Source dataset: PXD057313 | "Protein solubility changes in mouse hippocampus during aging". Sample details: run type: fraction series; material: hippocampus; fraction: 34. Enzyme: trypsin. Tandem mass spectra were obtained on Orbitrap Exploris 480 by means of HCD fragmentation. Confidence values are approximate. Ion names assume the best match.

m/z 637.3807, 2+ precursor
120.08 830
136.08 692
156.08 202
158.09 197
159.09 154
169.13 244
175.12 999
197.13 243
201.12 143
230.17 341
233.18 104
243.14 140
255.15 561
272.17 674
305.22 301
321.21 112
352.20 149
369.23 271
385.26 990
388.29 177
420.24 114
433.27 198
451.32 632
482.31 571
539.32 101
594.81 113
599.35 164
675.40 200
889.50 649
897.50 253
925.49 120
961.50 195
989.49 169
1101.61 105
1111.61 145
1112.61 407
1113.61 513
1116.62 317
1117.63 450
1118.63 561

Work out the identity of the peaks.
175.12 -> y1 +R; 272.17 -> y2 +P; 385.26 -> y3 +I; 599.35 -> y5 +VD; 433.27 -> b1 +[TMTpro]-Q; 675.40 -> b3 +IE; 889.50 -> b5 +VD; 158.09 -> y1-NH3; 255.15 -> y2-NH3; 305.22 -> cleaved tag

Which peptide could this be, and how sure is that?
[TMTpro]-QIEVDIPR
Probability: 0.99
Other candidates: none found

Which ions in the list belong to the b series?
b1, b3 and b5.

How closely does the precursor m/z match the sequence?
Theoretical m/z = 637.3754, thus error = +8.3 ppm.